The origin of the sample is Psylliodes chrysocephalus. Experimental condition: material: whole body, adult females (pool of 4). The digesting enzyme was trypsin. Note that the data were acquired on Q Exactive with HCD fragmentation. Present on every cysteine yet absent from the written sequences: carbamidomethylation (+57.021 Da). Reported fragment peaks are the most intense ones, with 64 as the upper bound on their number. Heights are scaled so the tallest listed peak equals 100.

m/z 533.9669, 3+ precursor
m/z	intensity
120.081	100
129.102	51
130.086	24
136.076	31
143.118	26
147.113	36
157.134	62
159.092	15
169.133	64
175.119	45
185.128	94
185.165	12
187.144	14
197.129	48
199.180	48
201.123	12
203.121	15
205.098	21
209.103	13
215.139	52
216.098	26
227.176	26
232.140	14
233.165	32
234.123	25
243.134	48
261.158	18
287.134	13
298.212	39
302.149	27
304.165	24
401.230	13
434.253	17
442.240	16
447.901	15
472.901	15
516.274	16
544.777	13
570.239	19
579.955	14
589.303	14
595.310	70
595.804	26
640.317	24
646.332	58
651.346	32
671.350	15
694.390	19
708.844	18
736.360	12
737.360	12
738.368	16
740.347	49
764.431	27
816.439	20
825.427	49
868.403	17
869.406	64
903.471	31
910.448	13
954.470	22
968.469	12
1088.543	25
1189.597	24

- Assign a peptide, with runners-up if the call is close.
  - IALITGGASGLGFSHAK (high)

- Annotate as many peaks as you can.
  Imm-F at 120.081; y1-H2O+ at 129.102; y1-NH3+ at 130.086; y1+ at 147.113; a2+ at 157.134; b2+ at 185.128; y2-NH3+ at 201.123; TGG internal at 216.098; TGGA internal at 287.134; b3+ at 298.212; y4+ at 442.240; y11++ at 516.274; y12++ at 544.777; y5+ at 589.303; y13++ at 595.310; y6+ at 646.332; y8+ at 816.439; y9+ at 903.471; y12+ at 1088.543; y13+ at 1189.597

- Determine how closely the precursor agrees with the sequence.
  m/z calculated: 533.9666. Resulting error: +0.5 ppm.

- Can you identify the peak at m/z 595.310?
  The peak at m/z 595.310 is assigned to y13++, which represents the last 13 residues (TGGASGLGFSHAK), charge 2+.